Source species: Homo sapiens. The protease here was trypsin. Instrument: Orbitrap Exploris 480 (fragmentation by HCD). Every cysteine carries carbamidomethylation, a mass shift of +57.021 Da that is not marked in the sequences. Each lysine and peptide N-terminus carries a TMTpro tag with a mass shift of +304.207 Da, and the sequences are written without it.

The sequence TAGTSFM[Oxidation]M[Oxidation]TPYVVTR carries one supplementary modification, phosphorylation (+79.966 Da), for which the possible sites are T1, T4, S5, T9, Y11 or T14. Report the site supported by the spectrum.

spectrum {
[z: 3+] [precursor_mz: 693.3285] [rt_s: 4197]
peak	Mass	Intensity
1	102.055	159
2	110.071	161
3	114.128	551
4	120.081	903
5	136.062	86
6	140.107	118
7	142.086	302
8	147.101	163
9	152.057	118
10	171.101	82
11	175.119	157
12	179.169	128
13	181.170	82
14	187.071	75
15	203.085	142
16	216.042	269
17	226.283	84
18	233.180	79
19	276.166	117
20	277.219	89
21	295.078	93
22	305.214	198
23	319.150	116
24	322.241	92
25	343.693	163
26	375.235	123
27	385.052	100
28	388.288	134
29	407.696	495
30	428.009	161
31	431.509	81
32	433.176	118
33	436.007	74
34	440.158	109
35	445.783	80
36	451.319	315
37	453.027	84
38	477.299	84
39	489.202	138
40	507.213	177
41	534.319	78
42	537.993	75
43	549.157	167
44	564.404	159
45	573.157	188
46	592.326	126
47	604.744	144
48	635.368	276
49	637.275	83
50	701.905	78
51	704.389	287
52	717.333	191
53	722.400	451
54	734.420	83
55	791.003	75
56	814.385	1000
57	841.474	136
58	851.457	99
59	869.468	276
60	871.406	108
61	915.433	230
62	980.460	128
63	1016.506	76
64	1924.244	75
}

y6++ at 407.696, y5 at 717.333 and y6 at 814.385 can be matched with the modification on Y11, but not with it on T9. What is seen for y2 at 276.166 and y3 at 375.235 fits Y11 and does not fit T14. Fits Y11, not S5: y6++ at 407.696, b5 at 722.400 and y6 at 814.385. The modification is assigned to Y11: TAGTSFM[Oxidation]M[Oxidation]TPY[Phospho]VVTR.

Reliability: very high, 99%
Ions assigned: {"175.119": "y1", "276.166": "y2", "375.235": "y3", "717.333": "y5", "814.385": "y6", "407.696": "y6++", "915.433": "y7", "477.299": "b2", "534.319": "b3", "635.368": "b4", "722.400": "b5", "869.468": "b6", "1016.506": "b7", "704.389": "b5-H2O", "851.457": "b6-H2O", "841.474": "a6", "295.078": "M[Oxidation]M[Oxidation] internal", "440.158": "PY[Phospho]V internal", "120.081": "immonium F", "216.042": "immonium Y(ph)", "305.214": "tag ion"}